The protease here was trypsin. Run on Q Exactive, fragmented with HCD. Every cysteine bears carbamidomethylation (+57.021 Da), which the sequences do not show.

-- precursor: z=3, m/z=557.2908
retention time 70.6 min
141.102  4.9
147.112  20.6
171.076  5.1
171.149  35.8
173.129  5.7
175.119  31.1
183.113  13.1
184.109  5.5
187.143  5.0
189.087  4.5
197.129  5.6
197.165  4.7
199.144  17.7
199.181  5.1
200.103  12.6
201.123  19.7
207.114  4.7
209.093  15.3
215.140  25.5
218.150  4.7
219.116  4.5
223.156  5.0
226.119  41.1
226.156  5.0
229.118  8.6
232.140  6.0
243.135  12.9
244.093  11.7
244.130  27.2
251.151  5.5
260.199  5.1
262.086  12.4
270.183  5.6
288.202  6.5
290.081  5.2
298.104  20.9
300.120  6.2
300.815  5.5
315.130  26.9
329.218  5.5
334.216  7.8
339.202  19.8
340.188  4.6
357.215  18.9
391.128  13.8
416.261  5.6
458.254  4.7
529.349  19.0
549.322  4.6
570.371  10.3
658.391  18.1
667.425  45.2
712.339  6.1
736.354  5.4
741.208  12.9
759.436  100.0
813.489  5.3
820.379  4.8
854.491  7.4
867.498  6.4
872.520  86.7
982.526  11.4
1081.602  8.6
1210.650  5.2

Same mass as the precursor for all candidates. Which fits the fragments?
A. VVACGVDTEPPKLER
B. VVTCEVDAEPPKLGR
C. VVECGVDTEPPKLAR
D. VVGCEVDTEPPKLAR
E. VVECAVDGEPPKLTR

Result: B, VVTCEVDAEPPKLGR. Matches among the b and y ions: 4 for A, 10 for B, 3 for C, 3 for D and 3 for E.

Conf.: 99%
Matched peaks: 667.425 [y6], 171.149 [a2], 175.119 [y1], 199.144 [b2], 391.128 [internal-TCE], 982.526 [y9], 570.371 [y5], 1081.602 [y10], 334.216 [y6++], 867.498 [y8], 232.140 [y2], 1210.650 [y11]